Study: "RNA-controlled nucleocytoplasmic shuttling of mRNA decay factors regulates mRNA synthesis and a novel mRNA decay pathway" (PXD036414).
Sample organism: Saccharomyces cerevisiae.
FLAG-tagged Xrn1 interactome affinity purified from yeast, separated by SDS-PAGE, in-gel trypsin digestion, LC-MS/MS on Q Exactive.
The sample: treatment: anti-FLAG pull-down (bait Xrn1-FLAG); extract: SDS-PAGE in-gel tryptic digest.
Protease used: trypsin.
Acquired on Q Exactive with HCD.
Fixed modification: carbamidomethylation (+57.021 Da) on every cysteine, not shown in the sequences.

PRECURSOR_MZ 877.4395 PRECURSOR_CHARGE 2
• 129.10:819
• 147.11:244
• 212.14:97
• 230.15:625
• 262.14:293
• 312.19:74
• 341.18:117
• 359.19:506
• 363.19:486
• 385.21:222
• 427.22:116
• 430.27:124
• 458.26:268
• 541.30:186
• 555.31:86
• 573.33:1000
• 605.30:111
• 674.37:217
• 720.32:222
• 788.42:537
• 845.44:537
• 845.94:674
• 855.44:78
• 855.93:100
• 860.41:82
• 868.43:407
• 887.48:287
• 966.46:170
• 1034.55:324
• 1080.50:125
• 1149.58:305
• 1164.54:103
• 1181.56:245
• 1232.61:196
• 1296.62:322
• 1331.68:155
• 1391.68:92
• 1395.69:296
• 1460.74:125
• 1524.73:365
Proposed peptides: {"TKEVM[Oxidation]DFVNTPLTDK": "99%"}
Calculated mass: 1752.8604 Da; Mass error: +2.3 ppm; Explained intensity: 96%; Backbone bonds with an ion: 12 of 14; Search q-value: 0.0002; From protein: RNA polymerase-associated protein RTF1 (RTF1, P53064); Observed mass: 1752.864 Da; Order not fixed by the main ion series: T1-K2, P11-L12
Annotation:
• 129.10:819 y1-H2O
• 147.11:244 y1
• 212.14:97 b2-H2O
• 230.15:625 b2
• 262.14:293 y2
• 312.19:74 int. TPL
• 341.18:117 b3-H2O
• 359.19:506 b3
• 363.19:486 y3
• 385.21:222 unknown
• 427.22:116 int. PLTD
• 430.27:124 a4
• 458.26:268 b4
• 541.30:186 b5-CH4SO
• 555.31:86 y5-H2O
• 573.33:1000 y5
• 605.30:111 b5
• 674.37:217 y6
• 720.32:222 b6
• 788.42:537 y7
• 845.44:537 parent-CH4SO^2
• 845.94:674 parent-CH4SO^2 13C
• 855.44:78 unknown
• 855.93:100 unknown
• 860.41:82 unknown
• 868.43:407 parent-H2O^2
• 887.48:287 y8
• 966.46:170 b8
• 1034.55:324 y9
• 1080.50:125 b9
• 1149.58:305 y10
• 1164.54:103 b10-NH3
• 1181.56:245 b10
• 1232.61:196 y11-CH4SO
• 1296.62:322 y11
• 1331.68:155 y12-CH4SO
• 1391.68:92 b12
• 1395.69:296 y12
• 1460.74:125 y13-CH4SO
• 1524.73:365 y13